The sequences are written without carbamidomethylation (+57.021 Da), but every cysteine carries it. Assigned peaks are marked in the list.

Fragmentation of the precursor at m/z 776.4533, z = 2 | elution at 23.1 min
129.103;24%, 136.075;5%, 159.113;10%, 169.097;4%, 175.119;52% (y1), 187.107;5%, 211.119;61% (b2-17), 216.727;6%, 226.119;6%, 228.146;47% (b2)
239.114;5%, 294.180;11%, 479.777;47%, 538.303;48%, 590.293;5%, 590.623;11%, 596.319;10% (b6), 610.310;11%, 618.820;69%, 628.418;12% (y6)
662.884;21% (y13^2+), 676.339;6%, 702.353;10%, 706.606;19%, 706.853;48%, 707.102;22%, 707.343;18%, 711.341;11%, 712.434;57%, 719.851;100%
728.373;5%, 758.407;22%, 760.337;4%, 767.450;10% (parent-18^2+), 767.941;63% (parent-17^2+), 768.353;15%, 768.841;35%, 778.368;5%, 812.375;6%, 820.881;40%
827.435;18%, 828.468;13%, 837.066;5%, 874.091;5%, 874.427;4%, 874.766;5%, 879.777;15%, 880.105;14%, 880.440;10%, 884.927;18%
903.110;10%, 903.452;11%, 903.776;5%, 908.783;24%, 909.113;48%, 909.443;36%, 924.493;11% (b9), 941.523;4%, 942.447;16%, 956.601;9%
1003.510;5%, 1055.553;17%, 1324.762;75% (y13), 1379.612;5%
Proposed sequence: ARPAAEKAEIIAGVR, 0.90
Molecular formula: C67H118N22O20 | Matched intensity: 27% | Bond coverage: 4 of 14 | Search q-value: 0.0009 | Protein: Quinone oxidoreductase (FRAAL6600, Q0RBG3) | Position in protein: 250-264 | Organism: Frankia alni | Measured neutral mass: 1550.892 Da

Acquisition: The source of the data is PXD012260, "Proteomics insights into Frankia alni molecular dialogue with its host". Species of origin: Frankia alni ACN14a. Cleaved with trypsin. Note that the instrument was Q Exactive.